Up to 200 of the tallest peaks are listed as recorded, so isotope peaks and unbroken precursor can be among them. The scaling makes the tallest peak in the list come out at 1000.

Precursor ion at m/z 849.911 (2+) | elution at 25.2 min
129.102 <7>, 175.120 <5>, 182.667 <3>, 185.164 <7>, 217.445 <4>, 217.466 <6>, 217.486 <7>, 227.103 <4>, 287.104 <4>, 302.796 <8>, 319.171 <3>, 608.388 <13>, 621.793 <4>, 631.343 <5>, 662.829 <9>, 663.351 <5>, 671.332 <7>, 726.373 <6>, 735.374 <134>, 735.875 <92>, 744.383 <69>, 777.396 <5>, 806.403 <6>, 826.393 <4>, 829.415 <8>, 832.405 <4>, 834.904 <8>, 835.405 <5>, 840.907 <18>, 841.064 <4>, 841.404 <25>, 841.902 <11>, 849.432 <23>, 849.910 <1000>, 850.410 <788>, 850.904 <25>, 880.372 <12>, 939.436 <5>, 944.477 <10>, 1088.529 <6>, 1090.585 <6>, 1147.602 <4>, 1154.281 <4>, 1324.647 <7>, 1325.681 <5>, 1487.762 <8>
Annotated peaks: 175.120 -> y1; 287.104 -> b4; 319.171 -> y3; 662.829 -> y14-NH3 2+; 663.351 -> y7; 726.373 -> y16-H2O 2+; 735.374 -> y16 2+; 735.875 -> y16 2+ isotope; 829.415 -> y9-H2O; 840.907 -> parent-H2O 2+; 841.404 -> parent-NH3 2+; 841.902 -> parent-NH3 2+ isotope; 849.910 -> parent 2+; 850.410 -> parent 2+ isotope; 939.436 -> b11; 944.477 -> y10; 1088.529 -> y12; 1324.647 -> y14-NH3
Peptide: GGDGAPRGSPSPASVSSGR [0.90]
Formula: C67H111N25O27
Calculated mass: 1697.8081 Da
Cleavages seen: 8 of 18
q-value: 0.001
Taxon: Mus musculus
Neutral mass: 1697.807 Da

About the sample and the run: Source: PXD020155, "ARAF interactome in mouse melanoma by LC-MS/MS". The sample was taken from Mus musculus. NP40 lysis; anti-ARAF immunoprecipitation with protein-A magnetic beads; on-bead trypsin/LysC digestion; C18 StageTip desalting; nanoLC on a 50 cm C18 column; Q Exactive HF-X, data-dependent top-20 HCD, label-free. Experimental condition: strain: NRAS-mutated mouse melanoma cells; material: cultured melanoma cells; medium: HAM F-12 with 10% fetal bovine serum; extract: anti-ARAF immunoprecipitation, on-bead tryptic digest. Cleavage enzyme: trypsin. Fragmentation: HCD; instrument: Q Exactive HF-X.